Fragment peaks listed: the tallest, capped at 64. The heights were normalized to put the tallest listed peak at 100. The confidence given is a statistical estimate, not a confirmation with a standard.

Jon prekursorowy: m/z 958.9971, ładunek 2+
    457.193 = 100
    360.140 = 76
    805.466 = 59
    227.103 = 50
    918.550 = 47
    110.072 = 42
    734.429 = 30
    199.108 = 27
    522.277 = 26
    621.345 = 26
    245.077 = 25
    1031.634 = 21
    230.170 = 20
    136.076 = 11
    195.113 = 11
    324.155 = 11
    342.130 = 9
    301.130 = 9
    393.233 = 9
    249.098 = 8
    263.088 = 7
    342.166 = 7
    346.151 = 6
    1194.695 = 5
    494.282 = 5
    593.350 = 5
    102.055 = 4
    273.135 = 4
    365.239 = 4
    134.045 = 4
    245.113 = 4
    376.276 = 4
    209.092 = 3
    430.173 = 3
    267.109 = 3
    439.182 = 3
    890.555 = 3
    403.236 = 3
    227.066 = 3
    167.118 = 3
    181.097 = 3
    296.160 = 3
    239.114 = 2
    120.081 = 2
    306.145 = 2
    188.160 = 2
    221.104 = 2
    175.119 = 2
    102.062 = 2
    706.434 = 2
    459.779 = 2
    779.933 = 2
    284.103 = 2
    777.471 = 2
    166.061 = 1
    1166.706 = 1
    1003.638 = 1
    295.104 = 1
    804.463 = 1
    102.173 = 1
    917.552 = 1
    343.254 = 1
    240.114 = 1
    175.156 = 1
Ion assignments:
* 457.193 = y4
* 360.140 = y3
* 805.466 = b5
* 227.103 = int(EP)
* 918.550 = b6
* 110.072 = imm H
* 734.429 = b4
* 199.108 = int(EP-28)
* 522.277 = b2
* 621.345 = b3
* 245.077 = y2-18
* 1031.634 = b7
* 230.170 = cleaved tag
* 136.076 = imm Y
* 195.113 = int(PP)
* 324.155 = int(EPP)
* 342.130 = y3-18
* 301.130 = int(YH)
* 393.233 = b1
* 249.098 = int(HE-18)
* 263.088 = y2
* 1194.695 = b8
* 494.282 = a2
* 593.350 = a3
* 102.055 = imm E
* 273.135 = int(YH-28)
* 365.239 = a1
* 134.045 = y1
* 209.092 = int(EP-18)
* 430.173 = int(YHE)
* 267.109 = int(HE)
* 439.182 = y4-18
* 890.555 = a6
* 167.118 = int(PP-28)
* 239.114 = int(HE-28)
* 306.145 = int(EPP-18)
* 706.434 = a4
* 777.471 = a5
* 1166.706 = a8
* 1003.638 = a7
Interpretation: (+229.16)-YEVLALLYHEPPED
Chance of being right: 0.99
Bond coverage: 12 of 13 | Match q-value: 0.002 | Protein: Calsequestrin-1 (Casq1, O09165) | Protein positions: 64-77 | Species: Mus musculus | Neutral mass: 1915.980 Da | Residues whose order the peaks leave open: H9-E10

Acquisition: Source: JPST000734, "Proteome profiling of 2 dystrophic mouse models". The origin of the sample is Mus musculus. Sample details: strain: C57BL/6 background; material: tibialis anterior muscle; health: mixed: healthy and Duchenne muscular dystrophy models; time: 16 weeks of age; multiplexed genotypes: wild type, mdx, mdx52 (3 mice each); fraction: IEF fraction 25. Proteins were subjected to digestion with trypsin. Acquisition: HCD on Q Exactive.